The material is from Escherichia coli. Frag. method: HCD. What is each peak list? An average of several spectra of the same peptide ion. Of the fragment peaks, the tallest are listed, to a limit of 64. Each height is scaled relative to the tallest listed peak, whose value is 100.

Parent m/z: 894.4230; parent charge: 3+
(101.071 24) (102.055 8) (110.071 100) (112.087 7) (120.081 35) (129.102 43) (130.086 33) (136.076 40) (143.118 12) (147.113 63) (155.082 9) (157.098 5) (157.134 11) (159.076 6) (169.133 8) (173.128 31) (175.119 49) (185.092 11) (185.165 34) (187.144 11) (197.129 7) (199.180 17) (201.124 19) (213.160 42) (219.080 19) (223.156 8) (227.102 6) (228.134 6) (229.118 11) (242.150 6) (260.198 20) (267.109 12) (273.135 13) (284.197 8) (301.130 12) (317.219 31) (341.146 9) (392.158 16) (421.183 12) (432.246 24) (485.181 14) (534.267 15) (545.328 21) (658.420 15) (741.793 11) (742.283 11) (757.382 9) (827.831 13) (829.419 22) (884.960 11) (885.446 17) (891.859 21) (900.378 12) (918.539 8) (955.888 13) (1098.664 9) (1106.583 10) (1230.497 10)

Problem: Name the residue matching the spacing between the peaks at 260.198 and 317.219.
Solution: The spacing comes out at 57.021. That corresponds to glycine (G), residue mass 57.021.

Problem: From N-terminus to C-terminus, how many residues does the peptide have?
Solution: The peptide has 23 residues.

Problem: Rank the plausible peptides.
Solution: M[Oxidation]AEHLIEC[Carbamidomethyl]DDHDTAQQIIIDGLK (near certain)

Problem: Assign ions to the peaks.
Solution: y1 at 147.113; y2 at 260.198; y3 at 317.219; y4 at 432.246; y5 at 545.328; y6 at 658.420; y10 at 1098.664; b2 at 219.080; b4 at 485.181; b10 at 1230.497; b12++ at 741.793; b14++ at 827.831; b15++ at 891.859; b16++ at 955.888; y1-H2O at 129.102; y1-NH3 at 130.086; b2-CH4SO at 155.082; b4-CH4SO at 421.183; b5-CH4SO at 534.267; imm Q at 101.071; imm E at 102.055; imm H at 110.071; b12++ M+1 at 742.283

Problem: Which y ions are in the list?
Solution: y1, y2, y3, y4, y5, y6 and y10.

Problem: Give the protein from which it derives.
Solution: Protein HemY (hemY, P0ACB7), residues 269 to 291.

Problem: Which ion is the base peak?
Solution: m/z 110.071 is due to imm H, that is, the immonium ion of histidine.

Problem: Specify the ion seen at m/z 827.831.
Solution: The peak at m/z 827.831 is b14++: the first 14 residues (MAEHLIECDDHDTA), charge 2+.